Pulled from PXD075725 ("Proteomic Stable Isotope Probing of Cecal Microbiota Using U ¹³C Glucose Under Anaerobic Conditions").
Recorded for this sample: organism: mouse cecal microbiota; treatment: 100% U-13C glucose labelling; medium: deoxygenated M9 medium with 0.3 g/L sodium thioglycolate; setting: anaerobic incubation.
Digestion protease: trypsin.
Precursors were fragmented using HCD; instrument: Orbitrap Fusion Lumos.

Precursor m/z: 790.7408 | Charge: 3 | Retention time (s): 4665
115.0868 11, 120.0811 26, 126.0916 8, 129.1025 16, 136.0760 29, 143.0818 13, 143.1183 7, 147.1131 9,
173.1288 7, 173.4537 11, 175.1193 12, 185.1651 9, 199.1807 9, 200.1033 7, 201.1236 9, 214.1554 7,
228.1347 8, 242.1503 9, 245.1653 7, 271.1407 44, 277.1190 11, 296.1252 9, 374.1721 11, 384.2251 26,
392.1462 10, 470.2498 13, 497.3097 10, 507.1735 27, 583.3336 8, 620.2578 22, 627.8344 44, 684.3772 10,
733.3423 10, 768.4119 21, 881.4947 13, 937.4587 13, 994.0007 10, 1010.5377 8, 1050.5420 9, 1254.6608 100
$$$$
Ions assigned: y1 +R 175.1193 | y4 +SAH 470.2498 | y5 +L 583.3336 | y7 +NA 768.4119 | y8 +I 881.4947 | y9 +E 1010.5377 | y11 +PF 1254.6608 | y11²⁺ 627.8344 | y12²⁺ +I 684.3772 | y16²⁺ 937.4587 | y17²⁺ +L 994.0007 | y18²⁺ +L 1050.5420 | b2 +AA 143.0818 | b3 +Q 271.1407 | b4 +L 384.2251 | b5 +L 497.3097 | a2 115.0868 | int(LS-CO) 173.1288 | int(AQ) 200.1033 | int(LS) 201.1236 | int(QL-CO) 214.1554 | int(IN) 228.1347 | int(QL) 242.1503 | int(FE) 277.1190 | int(PFE) 374.1721 | int(DFE) 392.1462 | int(DDFE) 507.1735 | immonium F 120.0811
Candidate: AAQLLDDFEIPFEINALSAHR, probability 0.99
Modified residues: none; Elemental formula: C107H164N28O33; Calculated mass: 2369.2016 Da; Mass error: -0.4 ppm; Backbone bonds with an ion: 12 of 20; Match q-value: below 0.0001; Observed mass: 2369.201 Da